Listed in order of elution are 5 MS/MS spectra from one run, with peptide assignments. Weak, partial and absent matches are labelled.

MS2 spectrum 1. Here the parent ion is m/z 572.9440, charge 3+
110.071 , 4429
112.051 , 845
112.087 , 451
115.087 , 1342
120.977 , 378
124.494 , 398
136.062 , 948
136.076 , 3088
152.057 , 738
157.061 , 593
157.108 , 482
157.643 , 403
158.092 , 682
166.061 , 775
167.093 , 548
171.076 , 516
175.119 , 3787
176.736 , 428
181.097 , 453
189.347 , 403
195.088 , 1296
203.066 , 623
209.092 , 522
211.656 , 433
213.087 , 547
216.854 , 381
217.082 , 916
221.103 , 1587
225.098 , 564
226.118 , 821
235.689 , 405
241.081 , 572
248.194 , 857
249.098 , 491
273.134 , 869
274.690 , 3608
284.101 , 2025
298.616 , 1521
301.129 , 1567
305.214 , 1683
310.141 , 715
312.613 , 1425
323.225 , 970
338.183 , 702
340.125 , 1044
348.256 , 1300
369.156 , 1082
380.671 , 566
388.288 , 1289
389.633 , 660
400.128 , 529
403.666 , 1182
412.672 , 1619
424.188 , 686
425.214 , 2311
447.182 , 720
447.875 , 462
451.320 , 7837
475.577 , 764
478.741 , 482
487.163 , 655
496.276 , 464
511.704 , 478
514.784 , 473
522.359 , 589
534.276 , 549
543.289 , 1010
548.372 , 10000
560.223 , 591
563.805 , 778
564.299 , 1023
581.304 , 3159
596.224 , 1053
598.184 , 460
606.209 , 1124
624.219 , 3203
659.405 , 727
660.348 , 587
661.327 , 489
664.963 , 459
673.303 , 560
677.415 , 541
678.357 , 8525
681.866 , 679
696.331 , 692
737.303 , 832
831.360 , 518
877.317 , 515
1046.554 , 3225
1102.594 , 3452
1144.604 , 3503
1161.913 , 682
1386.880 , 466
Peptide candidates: {"M[Oxidation]HDSHLSSEEPK[TMTpro]": "99%"}
Marked peaks:
110.071,immonium H
221.103,b2-CH4SO
274.690,y2²⁺
305.214,tag ion
312.613,b5²⁺
338.183,internal SHL
340.125,internal HDS
369.156,b6²⁺
400.128,b3
403.666,b7-H2O²⁺
412.672,b7²⁺
425.214,internal SHLS
447.182,b8-H2O²⁺
451.320,y1
487.163,b4
511.704,b9-H2O²⁺
548.372,y2
560.223,b5-CH4SO
596.224,a5
606.209,b5-H2O
624.219,b5
659.405,y3-H2O
673.303,b6-CH4SO
677.415,y3
737.303,b6

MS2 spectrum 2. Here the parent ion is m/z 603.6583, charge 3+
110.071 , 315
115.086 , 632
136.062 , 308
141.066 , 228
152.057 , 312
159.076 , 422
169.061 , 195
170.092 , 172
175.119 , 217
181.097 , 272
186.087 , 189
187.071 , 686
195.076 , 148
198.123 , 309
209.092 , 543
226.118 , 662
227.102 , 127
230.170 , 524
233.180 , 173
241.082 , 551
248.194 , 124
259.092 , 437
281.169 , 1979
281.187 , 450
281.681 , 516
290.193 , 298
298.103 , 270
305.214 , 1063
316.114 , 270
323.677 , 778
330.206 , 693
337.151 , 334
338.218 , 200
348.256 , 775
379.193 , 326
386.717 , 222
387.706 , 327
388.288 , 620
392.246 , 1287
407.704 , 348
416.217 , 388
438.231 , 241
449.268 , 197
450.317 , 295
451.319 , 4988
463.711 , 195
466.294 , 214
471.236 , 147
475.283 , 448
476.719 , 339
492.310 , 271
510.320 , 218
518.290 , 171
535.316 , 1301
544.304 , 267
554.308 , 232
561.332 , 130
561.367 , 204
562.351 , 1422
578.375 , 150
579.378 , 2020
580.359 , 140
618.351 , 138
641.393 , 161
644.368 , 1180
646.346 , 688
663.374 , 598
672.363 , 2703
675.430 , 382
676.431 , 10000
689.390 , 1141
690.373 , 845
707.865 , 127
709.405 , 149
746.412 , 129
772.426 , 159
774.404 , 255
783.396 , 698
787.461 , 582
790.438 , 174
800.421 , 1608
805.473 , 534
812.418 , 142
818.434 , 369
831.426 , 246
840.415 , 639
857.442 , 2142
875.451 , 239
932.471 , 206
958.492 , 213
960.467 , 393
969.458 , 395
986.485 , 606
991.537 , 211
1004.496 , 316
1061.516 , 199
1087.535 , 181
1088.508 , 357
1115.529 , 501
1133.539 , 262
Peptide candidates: {"[TMTpro]-STS[Dehydrated]QQGEEPQK[TMTpro]": "65%", "[TMTpro]-ST[Dehydrated]SQQGEEPQK[TMTpro]": "25%"}
Marked peaks under the best match:
159.076,internal GE-CO
169.061,internal GE-H2O
186.087,internal QG
187.071,internal GE
198.123,internal PQ-CO
209.092,internal EP-H2O
226.118,internal PQ
227.102,internal EP
241.082,internal EE-H2O
259.092,internal EE
281.681,y2-NH3²⁺
290.193,y2²⁺
298.103,internal GEE-H2O
305.214,tag ion
316.114,internal GEE
330.206,y3-NH3²⁺
392.246,b1
451.319,y1
475.283,b2-H2O
544.304,b3-H2O
561.367,y2-H2O
562.351,y2-NH3
579.378,y2
672.363,b4-H2O
676.431,y3
690.373,b4
787.461,y4-H2O
790.438,a5
800.421,b5-H2O
805.473,y4
818.434,b5
857.442,b6-H2O
875.451,b6
986.485,b7-H2O
991.537,y6
1004.496,b7
1115.529,b8-H2O
1133.539,b8

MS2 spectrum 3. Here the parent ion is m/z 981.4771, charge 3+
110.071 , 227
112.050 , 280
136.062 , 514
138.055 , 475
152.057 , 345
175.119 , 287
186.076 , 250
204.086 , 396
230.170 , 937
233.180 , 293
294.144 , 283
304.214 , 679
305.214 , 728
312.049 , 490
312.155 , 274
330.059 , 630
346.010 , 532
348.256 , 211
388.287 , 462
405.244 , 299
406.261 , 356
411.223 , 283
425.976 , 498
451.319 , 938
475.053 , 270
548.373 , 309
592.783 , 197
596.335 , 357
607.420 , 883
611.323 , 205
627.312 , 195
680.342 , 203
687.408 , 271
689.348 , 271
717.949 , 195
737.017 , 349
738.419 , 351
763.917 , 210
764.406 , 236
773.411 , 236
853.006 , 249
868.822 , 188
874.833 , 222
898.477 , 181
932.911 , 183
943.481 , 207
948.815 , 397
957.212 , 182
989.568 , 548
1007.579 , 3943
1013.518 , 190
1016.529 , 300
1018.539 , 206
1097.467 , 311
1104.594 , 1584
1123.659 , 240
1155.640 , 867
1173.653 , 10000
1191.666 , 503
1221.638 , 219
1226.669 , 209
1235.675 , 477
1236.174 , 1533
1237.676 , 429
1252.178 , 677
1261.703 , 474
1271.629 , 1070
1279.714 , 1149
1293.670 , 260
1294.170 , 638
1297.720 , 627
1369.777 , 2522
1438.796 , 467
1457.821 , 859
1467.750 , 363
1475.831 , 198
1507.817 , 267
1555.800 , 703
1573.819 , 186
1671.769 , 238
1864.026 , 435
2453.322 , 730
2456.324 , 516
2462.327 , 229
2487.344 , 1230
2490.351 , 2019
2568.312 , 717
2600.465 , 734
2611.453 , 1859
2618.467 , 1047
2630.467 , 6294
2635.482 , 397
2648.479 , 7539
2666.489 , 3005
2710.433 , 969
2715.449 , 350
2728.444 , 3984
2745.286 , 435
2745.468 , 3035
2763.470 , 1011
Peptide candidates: {"[TMTpro]-TS[Phospho]SK[TMTpro]ESS[Phospho]PVPS[Phospho]PTSDRK[TMTpro]": "45%", "[TMTpro]-TSS[Phospho]K[TMTpro]ESS[Phospho]PVPS[Phospho]PTSDRK[TMTpro]": "30%", "[TMTpro]-TS[Phospho]SK[TMTpro]ES[Phospho]SPVPS[Phospho]PTSDRK[TMTpro]": "10%", "[TMTpro]-TSS[Phospho]K[TMTpro]ES[Phospho]SPVPS[Phospho]PTSDRK[TMTpro]": "10%"}
Marked peaks under the best match:
304.214,y2²⁺
305.214,tag ion
405.244,y4²⁺
406.261,b1
451.319,y1
607.420,y2
611.323,b5²⁺
627.312,y8-H2O²⁺
689.348,b7-H3PO4²⁺
948.815,precursor-H3PO4³⁺
989.568,y6-H2O
1007.579,y6
1123.659,b5-H3PO4
1173.653,y8-H3PO4
1221.638,b5
1271.629,y8
1369.777,y10-H3PO4
1467.750,y10
1573.819,b9-H3PO4

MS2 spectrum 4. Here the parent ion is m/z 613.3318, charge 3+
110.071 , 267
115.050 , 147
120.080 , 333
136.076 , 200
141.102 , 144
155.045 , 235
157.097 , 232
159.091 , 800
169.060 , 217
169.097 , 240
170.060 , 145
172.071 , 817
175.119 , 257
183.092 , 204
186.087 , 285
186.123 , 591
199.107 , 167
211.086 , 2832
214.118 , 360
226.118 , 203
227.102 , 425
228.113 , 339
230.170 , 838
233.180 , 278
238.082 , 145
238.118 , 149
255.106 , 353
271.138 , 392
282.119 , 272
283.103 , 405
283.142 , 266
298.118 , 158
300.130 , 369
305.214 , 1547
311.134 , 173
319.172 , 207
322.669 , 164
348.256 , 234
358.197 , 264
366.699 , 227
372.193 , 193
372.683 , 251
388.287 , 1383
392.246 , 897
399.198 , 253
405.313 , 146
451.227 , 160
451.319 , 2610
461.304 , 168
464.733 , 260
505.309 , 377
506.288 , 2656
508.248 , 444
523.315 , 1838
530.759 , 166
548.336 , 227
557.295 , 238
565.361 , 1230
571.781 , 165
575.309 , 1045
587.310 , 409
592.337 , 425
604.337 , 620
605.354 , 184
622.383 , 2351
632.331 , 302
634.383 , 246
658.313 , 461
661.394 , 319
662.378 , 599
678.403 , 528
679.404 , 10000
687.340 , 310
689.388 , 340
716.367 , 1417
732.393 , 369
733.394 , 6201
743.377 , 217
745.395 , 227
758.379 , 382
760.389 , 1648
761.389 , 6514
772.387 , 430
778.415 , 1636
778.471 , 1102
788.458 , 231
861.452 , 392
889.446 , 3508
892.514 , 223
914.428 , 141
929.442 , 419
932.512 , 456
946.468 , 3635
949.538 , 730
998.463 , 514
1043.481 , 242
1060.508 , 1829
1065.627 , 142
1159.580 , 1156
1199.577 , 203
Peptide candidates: {"[TMTpro]-SNS[Dehydrated]WQGNVGGNK[TMTpro]": "90%"}
Marked peaks:
115.050,internal GG
157.097,internal VG
159.091,immonium W
172.071,internal GN
186.087,internal QG
186.123,internal NV-CO
214.118,internal NV
271.138,internal GNV
300.130,internal QGN
305.214,tag ion
392.246,b1
399.198,internal QGNV
451.319,y1
506.288,b2
548.336,y2-NH3
557.295,b3-H2O
565.361,y2
575.309,b3
605.354,y3-NH3
622.383,y3
661.394,y4-H2O
662.378,y4-NH3
679.404,y4
733.394,a4
743.377,b4-H2O
761.389,b4
778.471,y5
861.452,a5
889.446,b5
892.514,y6
929.442,b6-NH3
932.512,y7-NH3
946.468,b6
949.538,y7
1043.481,b7-NH3
1060.508,b7
1159.580,b8
1199.577,b9-NH3

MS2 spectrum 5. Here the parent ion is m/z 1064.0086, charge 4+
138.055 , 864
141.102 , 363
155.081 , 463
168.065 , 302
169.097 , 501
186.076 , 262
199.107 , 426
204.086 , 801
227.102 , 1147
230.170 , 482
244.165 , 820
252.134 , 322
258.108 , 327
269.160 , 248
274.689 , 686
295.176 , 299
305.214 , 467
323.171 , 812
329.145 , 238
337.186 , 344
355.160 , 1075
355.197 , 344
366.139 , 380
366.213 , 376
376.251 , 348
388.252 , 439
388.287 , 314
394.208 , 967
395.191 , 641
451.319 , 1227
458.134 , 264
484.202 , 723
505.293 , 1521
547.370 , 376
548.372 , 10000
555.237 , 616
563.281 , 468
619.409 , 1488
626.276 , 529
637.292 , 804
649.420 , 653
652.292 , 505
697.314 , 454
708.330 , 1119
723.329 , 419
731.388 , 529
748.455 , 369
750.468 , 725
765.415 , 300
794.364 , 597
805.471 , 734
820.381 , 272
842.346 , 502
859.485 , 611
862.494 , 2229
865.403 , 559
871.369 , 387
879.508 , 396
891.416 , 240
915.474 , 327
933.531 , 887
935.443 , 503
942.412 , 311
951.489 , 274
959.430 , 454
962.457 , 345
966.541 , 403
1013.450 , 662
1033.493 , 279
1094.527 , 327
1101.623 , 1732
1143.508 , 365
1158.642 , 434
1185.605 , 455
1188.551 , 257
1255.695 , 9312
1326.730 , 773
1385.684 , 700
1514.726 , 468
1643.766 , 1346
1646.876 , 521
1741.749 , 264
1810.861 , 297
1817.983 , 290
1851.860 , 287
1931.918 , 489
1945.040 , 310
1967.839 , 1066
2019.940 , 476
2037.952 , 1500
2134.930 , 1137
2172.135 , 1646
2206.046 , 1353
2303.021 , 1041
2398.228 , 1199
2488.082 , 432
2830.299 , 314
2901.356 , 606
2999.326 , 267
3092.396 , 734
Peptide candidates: {"[TMTpro]-T[Phospho]PETEAPASQSGADEPEPEGAAVQVQENQDTRPK[TMTpro] as its M+1 isotope": "55%"}
Marked peaks:
274.689,y2²⁺
305.214,tag ion
451.319,y1
548.372,y2
915.474,b6-H3PO4
942.412,b5
1013.450,b6
1385.684,b11-H3PO4
1646.876,y11
1945.040,y15

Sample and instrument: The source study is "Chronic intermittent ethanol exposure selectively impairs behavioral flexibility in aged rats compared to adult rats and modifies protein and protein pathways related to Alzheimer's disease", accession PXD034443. The sample derives from Rattus norvegicus. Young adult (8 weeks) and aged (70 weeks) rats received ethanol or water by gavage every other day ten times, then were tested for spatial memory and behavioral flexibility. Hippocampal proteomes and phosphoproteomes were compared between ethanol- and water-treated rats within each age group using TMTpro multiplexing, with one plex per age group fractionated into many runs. Experimental condition: material: hippocampus; time: aged (70 weeks old at start); extract: phosphopeptide enrichment; tmt mix: ethanol gavage and water gavage rats; fraction: 11. Cleavage enzyme: trypsin. The mass spectrometer was Q Exactive HF.